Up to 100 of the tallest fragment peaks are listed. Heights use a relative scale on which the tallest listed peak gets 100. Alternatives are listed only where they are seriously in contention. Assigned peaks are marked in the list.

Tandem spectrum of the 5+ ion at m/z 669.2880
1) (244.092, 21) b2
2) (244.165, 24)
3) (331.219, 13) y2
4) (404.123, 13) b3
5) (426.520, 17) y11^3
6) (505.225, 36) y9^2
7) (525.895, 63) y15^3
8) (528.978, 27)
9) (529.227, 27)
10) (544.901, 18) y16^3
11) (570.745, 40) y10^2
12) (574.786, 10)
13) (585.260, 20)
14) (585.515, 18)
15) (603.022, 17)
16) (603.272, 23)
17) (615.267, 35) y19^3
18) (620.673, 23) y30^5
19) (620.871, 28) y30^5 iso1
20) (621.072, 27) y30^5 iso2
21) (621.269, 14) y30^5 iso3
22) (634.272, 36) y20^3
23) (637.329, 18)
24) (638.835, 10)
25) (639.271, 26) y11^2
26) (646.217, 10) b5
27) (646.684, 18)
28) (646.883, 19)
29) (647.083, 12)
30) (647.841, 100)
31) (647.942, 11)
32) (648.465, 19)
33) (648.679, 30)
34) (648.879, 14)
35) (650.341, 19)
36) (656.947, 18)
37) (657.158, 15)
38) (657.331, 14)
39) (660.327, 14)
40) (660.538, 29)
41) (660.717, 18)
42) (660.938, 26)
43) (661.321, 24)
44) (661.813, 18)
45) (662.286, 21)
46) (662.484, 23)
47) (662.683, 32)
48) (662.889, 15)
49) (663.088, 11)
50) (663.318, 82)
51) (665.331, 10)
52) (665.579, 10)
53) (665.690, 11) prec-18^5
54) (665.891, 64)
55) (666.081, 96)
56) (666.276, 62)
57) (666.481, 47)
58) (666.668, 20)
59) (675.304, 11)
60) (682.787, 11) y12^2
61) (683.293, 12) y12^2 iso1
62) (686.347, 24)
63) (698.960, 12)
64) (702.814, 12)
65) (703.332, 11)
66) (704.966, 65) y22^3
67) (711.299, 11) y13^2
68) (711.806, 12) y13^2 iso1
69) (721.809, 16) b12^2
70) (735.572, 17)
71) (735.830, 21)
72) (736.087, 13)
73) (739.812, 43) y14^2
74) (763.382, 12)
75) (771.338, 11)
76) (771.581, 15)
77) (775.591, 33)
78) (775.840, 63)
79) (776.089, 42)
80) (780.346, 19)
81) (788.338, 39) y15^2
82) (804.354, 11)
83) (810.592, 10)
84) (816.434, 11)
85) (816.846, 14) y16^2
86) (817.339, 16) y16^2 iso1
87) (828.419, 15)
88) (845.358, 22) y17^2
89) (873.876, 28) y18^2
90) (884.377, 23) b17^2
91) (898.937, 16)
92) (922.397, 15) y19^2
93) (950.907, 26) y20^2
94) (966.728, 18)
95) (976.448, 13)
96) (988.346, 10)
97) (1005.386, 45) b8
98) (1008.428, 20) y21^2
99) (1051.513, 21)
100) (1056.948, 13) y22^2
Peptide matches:
* NEC(+57.02)NQC(+57.02)KAPKPDGPGGGPGGSHMGGNYGDDRR 99%
Modifications: carbamidomethylation on C3 and carbamidomethylation on C6
Molecular formula: C132H204N48O49S3
Monoisotopic mass: 3341.4109 Da
Precursor error: -2.2 ppm
Matched intensity: 36%
Bond coverage: 19 of 31
Organism: Mus musculus
Observed mass: 3341.404 Da
Order not fixed by the main ion series: N1-E2, N4-Q5, C6-A8, P9-K10, G24-D30

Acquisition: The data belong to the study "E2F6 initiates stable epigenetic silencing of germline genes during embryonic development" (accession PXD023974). Biological source: Mus musculus. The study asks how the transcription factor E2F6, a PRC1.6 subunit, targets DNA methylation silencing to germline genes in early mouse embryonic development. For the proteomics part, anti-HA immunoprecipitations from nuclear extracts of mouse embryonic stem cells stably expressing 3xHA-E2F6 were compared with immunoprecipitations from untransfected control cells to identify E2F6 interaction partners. Sample conditions: strain: E14TG2a embryonic stem cells; material: nuclear extract; genotype: 3xHA-E2F6 expressing; treatment: anti-HA immunoprecipitation. Tandem mass spectra were obtained on Q Exactive Plus.